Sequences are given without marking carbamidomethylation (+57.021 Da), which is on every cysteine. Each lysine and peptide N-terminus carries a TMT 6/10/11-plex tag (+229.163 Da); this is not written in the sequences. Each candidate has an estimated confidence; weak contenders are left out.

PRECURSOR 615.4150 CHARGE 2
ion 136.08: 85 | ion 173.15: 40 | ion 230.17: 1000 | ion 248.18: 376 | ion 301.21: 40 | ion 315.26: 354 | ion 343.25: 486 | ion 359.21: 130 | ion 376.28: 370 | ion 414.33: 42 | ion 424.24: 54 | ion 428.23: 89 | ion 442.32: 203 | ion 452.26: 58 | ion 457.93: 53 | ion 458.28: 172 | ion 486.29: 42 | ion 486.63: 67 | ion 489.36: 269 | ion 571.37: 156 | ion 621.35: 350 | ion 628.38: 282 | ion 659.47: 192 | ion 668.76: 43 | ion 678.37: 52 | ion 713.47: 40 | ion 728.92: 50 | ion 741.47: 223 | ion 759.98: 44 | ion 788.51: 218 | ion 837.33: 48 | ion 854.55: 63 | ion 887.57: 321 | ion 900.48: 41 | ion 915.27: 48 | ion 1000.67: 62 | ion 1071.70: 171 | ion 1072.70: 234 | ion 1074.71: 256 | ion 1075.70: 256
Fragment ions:
ion	m/z
y1 +K	376.28
y2 +L	489.36
y4 +GI	659.47
y5 +E	788.51
y6 +V	887.57
b1 +I	343.25
b2 +V	442.32
b3 +E	571.37
b4 +G	628.38
b5 +I	741.47
b6 +L	854.55
a1	315.26
a2	414.33
a5	713.47
tag ion	230.17
Proposed sequence: IVEGILK 99%
Molecular formula: C52[13C]8H106N10[15N]2O14 | Calculated mass: 1228.8161 Da | Precursor error: -0.5 ppm | Intensity explained: 60% | Observed mass: 1228.815 Da | Order not fixed by the main ion series: none

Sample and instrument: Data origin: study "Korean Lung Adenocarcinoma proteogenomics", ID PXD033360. The sample was taken from Homo sapiens. Sample conditions: material: lung tissue; clinical group: never-smoker lung adenocarcinoma without EGFR or ALK alteration; extract: tryptic peptides, high-pH reversed-phase fraction, global proteome; fraction: 12. Proteins were cut into peptides with trypsin. Setup: Q Exactive, HCD.